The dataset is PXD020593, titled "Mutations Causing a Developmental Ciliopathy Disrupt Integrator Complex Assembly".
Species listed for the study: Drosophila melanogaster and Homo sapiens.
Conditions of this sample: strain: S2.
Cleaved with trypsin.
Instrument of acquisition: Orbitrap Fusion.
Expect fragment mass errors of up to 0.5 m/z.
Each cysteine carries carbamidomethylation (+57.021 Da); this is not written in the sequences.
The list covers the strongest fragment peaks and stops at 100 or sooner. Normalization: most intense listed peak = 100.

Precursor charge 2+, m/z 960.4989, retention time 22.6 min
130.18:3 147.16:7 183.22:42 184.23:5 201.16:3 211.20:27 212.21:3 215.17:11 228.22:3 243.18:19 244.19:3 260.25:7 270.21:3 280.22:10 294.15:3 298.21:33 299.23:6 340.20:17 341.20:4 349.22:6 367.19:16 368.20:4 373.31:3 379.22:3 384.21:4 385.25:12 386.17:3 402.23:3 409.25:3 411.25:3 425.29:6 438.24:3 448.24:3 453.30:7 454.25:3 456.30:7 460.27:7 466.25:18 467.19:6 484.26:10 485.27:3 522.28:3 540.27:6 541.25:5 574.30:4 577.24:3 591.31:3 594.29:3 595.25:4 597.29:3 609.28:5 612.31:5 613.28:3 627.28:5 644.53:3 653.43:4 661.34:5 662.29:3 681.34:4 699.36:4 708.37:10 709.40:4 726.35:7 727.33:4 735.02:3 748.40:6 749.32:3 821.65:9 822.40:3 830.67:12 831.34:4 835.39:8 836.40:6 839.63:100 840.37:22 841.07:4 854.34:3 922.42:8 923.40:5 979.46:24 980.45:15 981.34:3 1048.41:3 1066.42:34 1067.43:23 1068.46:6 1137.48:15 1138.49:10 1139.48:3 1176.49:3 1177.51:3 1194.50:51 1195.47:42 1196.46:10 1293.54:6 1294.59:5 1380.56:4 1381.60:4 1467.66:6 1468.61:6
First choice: LEPISSVGASGSSSSNSLLK, high, 99%
Modifications: none
Monoisotopic mass: 1918.9848 Da
Precursor error: -0.8 ppm
Bond coverage: 18 of 19
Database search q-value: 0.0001
From protein: Protein asunder (Asun, Q9VEX5)
Organism: Drosophila melanogaster
Order not shown by the fragments: L1-E2
Assigned peaks: y1 147.16, y2 260.25, y3 373.31, y4 460.27, y5 574.30, y6 661.34, y7 748.40, y8 835.39, y9 922.42, y10 979.46, y11 1066.42, y12 1137.48, y13 1194.50, y14 1293.54, y15 1380.56, y16 1467.66, y18^2 839.63, b3 340.20, b4 453.30, b5 540.27, b6 627.28, b7 726.35, b9 854.34, y11-18 1048.41, y13-18 1176.49, y13-17 1177.51, b5-18 522.28, b6-18 609.28, b7-18 708.37, a2 215.17, a4 425.29, b2 or y2-17 243.18, b7-18 isotope 709.40, b7 isotope 727.33, y7 isotope 749.32, y11 isotope 1067.43, y12 isotope 1138.49, y13 isotope 1195.47, y14 isotope 1294.59, y15 isotope 1381.60, y16 isotope 1468.61